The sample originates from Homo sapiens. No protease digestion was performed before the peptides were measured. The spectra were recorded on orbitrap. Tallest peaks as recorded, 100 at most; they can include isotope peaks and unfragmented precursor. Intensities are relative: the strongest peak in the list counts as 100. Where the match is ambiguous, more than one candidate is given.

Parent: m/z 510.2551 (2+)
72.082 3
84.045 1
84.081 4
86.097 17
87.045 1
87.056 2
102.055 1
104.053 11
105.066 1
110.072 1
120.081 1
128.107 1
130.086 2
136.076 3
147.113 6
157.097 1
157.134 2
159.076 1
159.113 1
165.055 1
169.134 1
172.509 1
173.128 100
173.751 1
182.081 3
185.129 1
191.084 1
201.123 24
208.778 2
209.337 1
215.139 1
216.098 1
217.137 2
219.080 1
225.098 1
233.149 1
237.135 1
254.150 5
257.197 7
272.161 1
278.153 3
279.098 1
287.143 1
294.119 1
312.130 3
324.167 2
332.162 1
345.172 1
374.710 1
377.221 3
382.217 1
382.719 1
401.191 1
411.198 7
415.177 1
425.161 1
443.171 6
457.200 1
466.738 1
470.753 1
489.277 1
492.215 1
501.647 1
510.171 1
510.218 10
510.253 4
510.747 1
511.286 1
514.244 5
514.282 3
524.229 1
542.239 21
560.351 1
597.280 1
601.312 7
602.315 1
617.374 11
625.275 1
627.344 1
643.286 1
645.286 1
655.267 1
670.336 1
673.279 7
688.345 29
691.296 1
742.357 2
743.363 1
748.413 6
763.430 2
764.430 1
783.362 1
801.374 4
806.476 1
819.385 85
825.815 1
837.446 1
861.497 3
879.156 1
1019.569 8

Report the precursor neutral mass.
1018.496 Da, the result of (m/z minus 1.00728) times 2.

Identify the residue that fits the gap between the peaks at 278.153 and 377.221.
For a gap of 99.068, the match is valine (V), with residue mass 99.068.

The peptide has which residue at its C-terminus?
Lysine [K].

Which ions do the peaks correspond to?
147.113,y1+ +K
278.153,y2+ +M
377.221,y3+ +V
514.282,y4+ +H
601.312,y5+ +S
688.345,y6+ +S
819.385,y7+ +M
466.738,y8++ +I
201.123,b2+ +SI
332.162,b3+ +M
643.286,b6+ +SSH
742.357,b7+ +V
130.086,y1-NH3+
670.336,y6-H2O+
801.374,y7-H2O+
625.275,b6-H2O+
173.128,a2+
510.253,precursor++
191.084,MS-CO internal
219.080,MS internal
225.098,SH internal
237.135,HV internal
294.119,SSH-H2O internal
312.130,SSH internal
324.167,SHV internal
411.198,SSHV internal
443.171,MSSH internal
72.082,immonium V
84.081,immonium K-NH3
86.097,immonium L/I
104.053,immonium M
110.072,immonium H
602.315,y5+ iso1
743.363,b7+ iso1

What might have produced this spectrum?
SIMSSHVMK
Estimated probability: 0.99
Runners-up: none found